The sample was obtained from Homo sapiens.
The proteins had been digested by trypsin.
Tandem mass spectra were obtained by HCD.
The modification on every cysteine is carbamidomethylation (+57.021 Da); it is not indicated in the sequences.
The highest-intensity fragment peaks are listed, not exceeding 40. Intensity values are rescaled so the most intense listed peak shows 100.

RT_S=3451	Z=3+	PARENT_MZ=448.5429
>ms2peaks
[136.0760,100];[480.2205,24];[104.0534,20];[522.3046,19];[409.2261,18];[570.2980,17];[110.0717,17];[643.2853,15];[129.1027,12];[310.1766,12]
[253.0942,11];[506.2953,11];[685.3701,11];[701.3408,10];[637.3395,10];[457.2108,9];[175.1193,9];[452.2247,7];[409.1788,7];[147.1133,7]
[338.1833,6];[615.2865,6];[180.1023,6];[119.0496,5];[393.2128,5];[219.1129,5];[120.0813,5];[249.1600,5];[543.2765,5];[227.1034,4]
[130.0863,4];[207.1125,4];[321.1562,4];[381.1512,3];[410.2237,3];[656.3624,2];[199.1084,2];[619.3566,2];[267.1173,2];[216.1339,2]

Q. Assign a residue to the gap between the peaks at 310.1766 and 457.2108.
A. Observed difference: 147.0342. Matching residue: methionine (M) with oxidation. Residue mass: 147.0354.

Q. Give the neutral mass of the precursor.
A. From (m/z − 1.00728) × 3 we get 1342.607 Da.

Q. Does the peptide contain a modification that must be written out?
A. Yes, list oxidation on M9.

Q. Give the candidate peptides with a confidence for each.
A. HDVGAYMLM(ox)YK (very strong)

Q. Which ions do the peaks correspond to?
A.
136.0760  immonium Y
480.2205  b5
104.0534  immonium M
570.2980  y4
110.0717  immonium H
643.2853  b6
129.1027  y1-H2O
310.1766  y2
253.0942  b2
506.2953  y4-CH4SO
701.3408  y5
637.3395  y5-CH4SO
457.2108  y3
452.2247  a5
147.1133  y1
615.2865  a6
393.2128  y3-CH4SO
130.0863  y1-NH3

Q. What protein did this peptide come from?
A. DNA-dependent protein kinase catalytic subunit (PRKDC, P78527), residues 3850 to 3860.

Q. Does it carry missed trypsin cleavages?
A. No, none.